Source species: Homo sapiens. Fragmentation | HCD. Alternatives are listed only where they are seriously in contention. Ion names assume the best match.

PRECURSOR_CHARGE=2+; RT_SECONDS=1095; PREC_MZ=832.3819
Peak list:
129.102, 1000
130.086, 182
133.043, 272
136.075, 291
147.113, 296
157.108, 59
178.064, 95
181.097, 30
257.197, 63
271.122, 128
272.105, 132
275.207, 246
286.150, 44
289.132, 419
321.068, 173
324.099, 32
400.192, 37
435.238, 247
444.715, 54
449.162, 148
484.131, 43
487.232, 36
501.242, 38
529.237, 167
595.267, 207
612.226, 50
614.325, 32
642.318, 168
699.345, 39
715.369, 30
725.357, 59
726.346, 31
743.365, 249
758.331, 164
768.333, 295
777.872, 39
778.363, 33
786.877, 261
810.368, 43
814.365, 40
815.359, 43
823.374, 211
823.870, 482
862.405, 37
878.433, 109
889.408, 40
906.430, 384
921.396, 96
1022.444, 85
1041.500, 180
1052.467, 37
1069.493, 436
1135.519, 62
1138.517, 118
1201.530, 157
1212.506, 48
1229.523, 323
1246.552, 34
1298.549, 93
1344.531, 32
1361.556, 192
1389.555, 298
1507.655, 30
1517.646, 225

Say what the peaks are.
147.113: y1; 275.207: y2; 435.238: y3; 595.267: y4; 758.331: y5; 921.396: y6; 1022.444: y7; 1135.519: y8; 1507.655: y11; 286.150: b2; 400.192: b3; 529.237: b4; 642.318: b5; 743.365: b6; 906.430: b7; 1069.493: b8; 1229.523: b9; 1389.555: b10; 1517.646: b11; 129.102: y1-18; 130.086: y1-17; 257.197: y2-18; 1246.552: y9-18; 725.357: b6-18; 726.346: b6-17; 889.408: b7-17; 444.715: b7-18^2+; 1052.467: b8-17; 1212.506: b9-17; 501.242: a4; 614.325: a5; 715.369: a6; 878.433: a7; 1041.500: a8; 1201.530: a9; 1361.556: a10; 823.374: p-18^2+; 823.870: p-17^2+; 289.132: int C[Carbamidomethyl]K; 321.068: int C[Carbamidomethyl]C[Carbamidomethyl]; 324.099: int YC[Carbamidomethyl]; 449.162: int C[Carbamidomethyl]C[Carbamidomethyl]K; 484.131: int YC[Carbamidomethyl]C[Carbamidomethyl]; 612.226: int YC[Carbamidomethyl]C[Carbamidomethyl]K; 133.043: immonium C(cam); 136.075: immonium Y

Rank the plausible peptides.
RENELTYYC[Carbamidomethyl]C[Carbamidomethyl]KK
Conf.: 99%

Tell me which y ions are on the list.
y1, y2, y3, y4, y5, y6, y7, y8 and y11.

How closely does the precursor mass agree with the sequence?
A theoretical m/z of 832.3820 puts the error at -0.1 ppm.

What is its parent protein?
CD59 glycoprotein (CD59, P13987), residues 80 to 91.

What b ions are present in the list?
b2, b3, b4, b5, b6, b7, b8, b9, b10 and b11.